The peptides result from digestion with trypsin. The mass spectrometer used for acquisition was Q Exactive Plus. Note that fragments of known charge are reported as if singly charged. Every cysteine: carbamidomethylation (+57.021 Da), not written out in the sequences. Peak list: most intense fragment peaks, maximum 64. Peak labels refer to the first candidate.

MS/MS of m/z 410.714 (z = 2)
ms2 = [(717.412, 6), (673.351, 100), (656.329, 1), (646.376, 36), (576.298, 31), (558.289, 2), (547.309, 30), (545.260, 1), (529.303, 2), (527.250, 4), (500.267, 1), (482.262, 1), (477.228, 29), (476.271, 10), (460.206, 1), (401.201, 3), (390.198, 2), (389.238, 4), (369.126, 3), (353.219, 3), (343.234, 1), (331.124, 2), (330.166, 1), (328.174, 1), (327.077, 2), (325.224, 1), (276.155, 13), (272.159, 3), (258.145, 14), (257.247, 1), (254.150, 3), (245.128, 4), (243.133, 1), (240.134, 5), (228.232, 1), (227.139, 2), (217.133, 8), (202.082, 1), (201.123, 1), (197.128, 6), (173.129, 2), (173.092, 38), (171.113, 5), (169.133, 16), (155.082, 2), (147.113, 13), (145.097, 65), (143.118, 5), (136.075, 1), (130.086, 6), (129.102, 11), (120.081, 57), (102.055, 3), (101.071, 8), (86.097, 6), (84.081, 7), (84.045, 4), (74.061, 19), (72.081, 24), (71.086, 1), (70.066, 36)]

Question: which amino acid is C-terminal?
It is lysine (K).

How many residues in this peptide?
7 residues in total.

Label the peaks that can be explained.
| m/z | ion |
|---|---|
| 147.113 | y1 |
| 276.155 | y2 |
| 390.198 | y3 |
| 477.228 | y4 |
| 576.298 | y5 |
| 673.351 | y6 |
| 245.128 | b2 |
| 129.102 | y1-H2O |
| 130.086 | y1-NH3 |
| 258.145 | y2-H2O |
| 460.206 | y4-NH3 |
| 558.289 | y5-H2O |
| 656.329 | y6-NH3 |
| 328.174 | y6-H2O^2 |
| 217.133 | a2 |
| 169.133 | internal-PV-CO |
| 197.128 | internal-PV |
| 202.082 | internal-SN |
| 331.124 | internal-SNE |
| 527.250 | internal-PVSNE |
| 70.066 | Imm-P |
| 72.081 | Imm-V |
| 84.045 | Imm-E-H2O |
| 84.081 | Imm-K-NH3 |
| 102.055 | Imm-E |
| 120.081 | Imm-F |

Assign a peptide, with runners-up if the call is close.
FPVSNEK
Chance of being right: 0.99
Lower-ranked matches: none found

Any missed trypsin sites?
It has none.

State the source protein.
Zinc protease (SAMN05444388_1068, A0A1M5PRW3), residues 534 to 540 (not unique: other genes encoding it, 1).